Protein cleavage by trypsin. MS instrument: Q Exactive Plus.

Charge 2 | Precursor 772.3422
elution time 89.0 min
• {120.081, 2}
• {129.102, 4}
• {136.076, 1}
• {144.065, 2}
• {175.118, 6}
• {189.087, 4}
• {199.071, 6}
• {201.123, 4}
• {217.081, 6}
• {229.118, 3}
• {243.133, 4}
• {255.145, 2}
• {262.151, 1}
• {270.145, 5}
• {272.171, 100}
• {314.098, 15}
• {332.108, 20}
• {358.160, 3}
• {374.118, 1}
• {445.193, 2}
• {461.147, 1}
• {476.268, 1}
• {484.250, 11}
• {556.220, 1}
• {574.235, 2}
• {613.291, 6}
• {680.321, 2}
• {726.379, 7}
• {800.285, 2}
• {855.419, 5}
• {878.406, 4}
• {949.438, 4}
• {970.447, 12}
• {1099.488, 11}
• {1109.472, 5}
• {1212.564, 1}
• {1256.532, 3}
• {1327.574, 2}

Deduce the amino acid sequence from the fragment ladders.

The 2+ precursor ion, m/z 772.3422, has neutral mass 1542.670 Da.

Reading the y ions from the C-terminus, with water plus a proton (19.018) as the start:
y1 175.118: +156.100 = R
y2 272.171: +97.053 = P
y4 484.250: +212.079 = a gap that may be D + P (this step gives no order)
y5 613.291: +129.041 = E
y6 726.379: +113.088 = L/I
y7 855.419: +129.040 = E
y8 970.447: +115.028 = D
y9 1099.488: +129.041 = E
y10 1212.564: +113.076 = L/I
From the last y ion to the whole peptide (MH+): 331.11 = a stretch that the mass alone does not identify

Series: b; read from: N-terminus; start: a proton (1.007):
b2 217.081: +216.074 = a gap that may be D + T, or E + S (this step gives no order)
b3 332.108: +115.027 = D
b4 445.193: +113.085 = L/I
b5 574.235: +129.042 = E

These singly charged ions give only part of the sequence: {216.074}DLEDELE{212.079}PR. Each L may be isoleucine.

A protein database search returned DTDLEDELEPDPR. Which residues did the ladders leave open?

216.074 = DT (calculated 216.075)
212.079 = PD (calculated 212.080)
Calculated mass 1542.669 Da; observed 1542.670 Da.

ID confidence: 0.99
Assigned peaks: {"175.118": "y1+", "189.087": "a2+", "199.071": "b2-H2O+", "201.123": "internal DL-CO", "217.081": "b2+", "229.118": "internal DL", "243.133": "internal LE", "255.145": "y2-NH3+", "272.171": "y2+", "314.098": "b3-H2O+", "332.108": "b3+", "358.160": "internal DLE", "374.118": "internal EDE", "445.193": "b4+", "484.250": "y4+", "556.220": "b5-H2O+", "574.235": "b5+", "613.291": "y5+", "726.379": "y6+", "800.285": "b7-H2O+", "855.419": "y7+", "970.447": "y8+", "1099.488": "y9+", "1212.564": "y10+"}